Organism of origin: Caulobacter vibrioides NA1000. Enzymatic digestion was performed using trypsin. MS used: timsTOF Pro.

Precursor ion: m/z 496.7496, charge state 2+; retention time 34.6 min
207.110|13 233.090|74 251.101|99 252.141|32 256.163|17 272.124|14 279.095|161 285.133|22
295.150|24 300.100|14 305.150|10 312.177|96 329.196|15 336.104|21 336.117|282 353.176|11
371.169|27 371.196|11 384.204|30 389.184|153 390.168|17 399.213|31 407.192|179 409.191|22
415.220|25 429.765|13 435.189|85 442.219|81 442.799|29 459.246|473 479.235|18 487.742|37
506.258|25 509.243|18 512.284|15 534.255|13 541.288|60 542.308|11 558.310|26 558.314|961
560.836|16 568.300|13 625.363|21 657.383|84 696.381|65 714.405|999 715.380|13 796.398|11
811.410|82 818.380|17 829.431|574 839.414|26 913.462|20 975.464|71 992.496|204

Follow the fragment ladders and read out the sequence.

Converting the precursor at m/z 496.7496 (2+) to neutral mass gives 991.485 Da.

Reading the y ions from the C-terminus, with water plus a proton (19.018) as the start:
y2 312.177: +293.159 = a mass that would fit H + R
y3 459.246: +147.069 = F
y4 558.314: +99.068 = V
y5 657.383: +99.069 = V
y6 714.405: +57.022 = G
y7 829.431: +115.026 = D
From the last y ion to the intact peptide (MH+): 163.06 = Y

b-ion ladder, read starting at the N-terminus, from a single proton (1.007):
b2 279.095: +278.088 = a mass that would fit D + Y, or M + M(+15.99)
b3 336.117: +57.022 = G
b4 435.189: +99.072 = V
b5 534.255: +99.066 = V
b7 818.380: +284.125 = a mass that would fit F + H
Step from the last b ion to MH+ less water: 156.10 = R

Joining the ladders at b 818.380 and y 312.177: 137.06 = H

Sequence matched: YDGVVFHR (theoretical mass 991.488 Da).

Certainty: confident, 99%
Ions assigned: 251.101: a2; 256.163: int GVV; 272.124: int DGV; 279.095: b2; 285.133: int FH; 295.150: y2-NH3; 312.177: y2; 329.196: y5(2+); 336.117: b3; 384.204: int VFH; 407.192: a4; 415.220: y7(2+); 435.189: b4; 442.219: y3-NH3; 459.246: y3; 487.742: precursor-H2O(2+); 506.258: a5; 534.255: b5; 541.288: y4-NH3; 558.314: y4; 657.383: y5; 714.405: y6; 811.410: y7-H2O; 818.380: b7; 829.431: y7; 992.496: precursor